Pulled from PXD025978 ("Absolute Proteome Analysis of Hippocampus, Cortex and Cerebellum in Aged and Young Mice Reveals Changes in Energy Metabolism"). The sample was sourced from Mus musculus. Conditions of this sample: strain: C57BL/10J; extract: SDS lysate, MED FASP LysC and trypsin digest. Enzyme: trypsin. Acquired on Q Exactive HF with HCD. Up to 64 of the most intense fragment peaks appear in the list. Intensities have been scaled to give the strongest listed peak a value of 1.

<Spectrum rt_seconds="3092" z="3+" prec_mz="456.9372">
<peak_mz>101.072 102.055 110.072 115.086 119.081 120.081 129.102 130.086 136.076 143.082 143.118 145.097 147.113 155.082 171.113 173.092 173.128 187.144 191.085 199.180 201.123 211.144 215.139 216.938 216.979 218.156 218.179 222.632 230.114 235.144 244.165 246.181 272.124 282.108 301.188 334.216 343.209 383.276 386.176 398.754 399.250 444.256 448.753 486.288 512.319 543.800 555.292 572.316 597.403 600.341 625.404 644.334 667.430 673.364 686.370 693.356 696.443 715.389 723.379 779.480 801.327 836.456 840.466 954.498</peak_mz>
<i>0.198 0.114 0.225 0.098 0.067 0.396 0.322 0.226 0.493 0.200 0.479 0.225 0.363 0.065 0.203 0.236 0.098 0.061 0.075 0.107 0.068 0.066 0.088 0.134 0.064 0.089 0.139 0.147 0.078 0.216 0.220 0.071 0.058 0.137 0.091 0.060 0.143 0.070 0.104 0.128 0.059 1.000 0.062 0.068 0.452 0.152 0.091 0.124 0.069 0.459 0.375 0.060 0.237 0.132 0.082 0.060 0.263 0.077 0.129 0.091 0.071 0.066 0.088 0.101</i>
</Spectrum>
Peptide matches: {"RLLELATQPART": 0.99}
Modified residues: none | Monoisotopic mass: 1367.7885 Da | Mass error: +0.9 ppm | Intensity explained: 30% | Bond coverage: 6 of 11 | Protein's organism: Mus musculus | Order not shown by the fragments: R1-L3, P9-T12
Interpreted peaks:
- y_4+, 444.256
- y_4++, 222.632
- y_5+, 572.316
- y_6+, 673.364
- b_3+, 383.276
- b_4+, 512.319
- b_5+, 625.404
- b_6+, 696.443
- b_7++, 399.250
- y_1-H2O+, 102.055
- y_5-NH3+, 555.292
- y_8-NH3+, 840.466
- b_7-H2O+, 779.480
- Q immonium, 101.072